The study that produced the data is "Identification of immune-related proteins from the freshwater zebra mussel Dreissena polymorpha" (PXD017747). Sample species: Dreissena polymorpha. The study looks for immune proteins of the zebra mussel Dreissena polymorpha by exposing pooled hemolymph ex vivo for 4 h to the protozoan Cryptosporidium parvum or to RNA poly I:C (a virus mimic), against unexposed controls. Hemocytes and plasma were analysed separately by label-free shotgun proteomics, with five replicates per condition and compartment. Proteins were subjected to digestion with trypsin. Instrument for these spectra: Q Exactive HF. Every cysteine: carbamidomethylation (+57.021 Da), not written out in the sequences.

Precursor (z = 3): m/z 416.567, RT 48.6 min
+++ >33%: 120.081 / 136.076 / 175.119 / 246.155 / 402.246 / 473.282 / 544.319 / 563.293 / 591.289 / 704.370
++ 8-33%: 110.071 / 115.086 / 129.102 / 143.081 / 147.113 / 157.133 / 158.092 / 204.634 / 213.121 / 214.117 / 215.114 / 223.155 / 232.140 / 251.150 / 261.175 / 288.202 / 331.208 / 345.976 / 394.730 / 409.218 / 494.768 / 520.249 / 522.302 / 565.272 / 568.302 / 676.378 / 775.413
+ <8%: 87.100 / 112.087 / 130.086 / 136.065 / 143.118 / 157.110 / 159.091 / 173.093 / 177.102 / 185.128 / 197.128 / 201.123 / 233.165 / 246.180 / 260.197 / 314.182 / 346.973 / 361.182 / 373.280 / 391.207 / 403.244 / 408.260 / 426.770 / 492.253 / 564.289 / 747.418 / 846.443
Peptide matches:
#1 RDTFALAAAVGR: 0.99
Theoretical neutral mass: 1246.6782 Da
Matched intensity: 60%
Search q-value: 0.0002
Species: Dreissena polymorpha
Precursor neutral mass: 1246.679 Da
Stretches of unproven order: R1-F4
Peak labels: 175.119 y1 | 232.140 y2 | 331.208 y3 | 402.246 y4 | 473.282 y5 | 544.319 y6 | 520.249 b4 | 591.289 b5 | 704.370 b6 | 775.413 b7 | 846.443 b8 | 158.092 y1-NH3 | 215.114 y2-NH3 | 314.182 y3-NH3 | 492.253 a4 | 563.293 a5 | 676.378 a6 | 747.418 a7 | 115.086 AA-CO internal | 143.081 AA internal | 157.133 AL-CO internal | 185.128 AL internal | 214.117 AAA internal | 112.087 imm. R-NH3 | 120.081 imm. F